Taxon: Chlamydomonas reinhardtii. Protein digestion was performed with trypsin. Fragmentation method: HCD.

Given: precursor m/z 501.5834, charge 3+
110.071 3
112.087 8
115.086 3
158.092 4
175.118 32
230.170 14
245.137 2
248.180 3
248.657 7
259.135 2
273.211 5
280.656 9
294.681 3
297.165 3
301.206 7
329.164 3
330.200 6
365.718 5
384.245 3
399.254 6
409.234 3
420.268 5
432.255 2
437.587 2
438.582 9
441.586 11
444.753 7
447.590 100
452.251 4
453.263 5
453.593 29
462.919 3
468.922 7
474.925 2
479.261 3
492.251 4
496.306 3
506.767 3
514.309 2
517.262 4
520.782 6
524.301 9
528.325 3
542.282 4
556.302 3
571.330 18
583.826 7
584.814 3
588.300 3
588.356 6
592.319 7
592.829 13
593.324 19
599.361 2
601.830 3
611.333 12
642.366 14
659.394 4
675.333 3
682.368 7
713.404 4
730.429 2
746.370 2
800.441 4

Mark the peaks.
112.09 -> immonium R-NH3, 158.09 -> y1-NH3, 175.12 -> y1, 230.17 -> cleaved tag, 273.21 -> a1, 294.68 -> y5^2+, 301.21 -> b1, 330.20 -> y6^2+, 365.72 -> y7^2+, 384.25 -> b2-CH4SO, 409.23 -> y8^2+, 444.75 -> y9^2+, 468.92 -> precursor-H3PO4^3+, 479.26 -> y10-H3PO4^2+, 514.31 -> y4-NH3, 517.26 -> b3-H3PO4, 571.33 -> y5-NH3, 588.30 -> b4-H3PO4, 588.36 -> y5, 642.37 -> y6-NH3, 659.39 -> y6, 675.33 -> b5-H3PO4, 713.40 -> y7-NH3, 730.43 -> y7, 746.37 -> b6-H3PO4, 800.44 -> y8-NH3

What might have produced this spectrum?
  [TMT6plex]-AM[Oxidation]S[Phospho]ASAAGSLRR: confident

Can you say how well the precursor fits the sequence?
theoretical_mz=501.5831; error=+0.6 ppm.

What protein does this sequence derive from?
Uncharacterized protein (CHLRE_17g732150v5, A8JFD9), residues 43 to 54.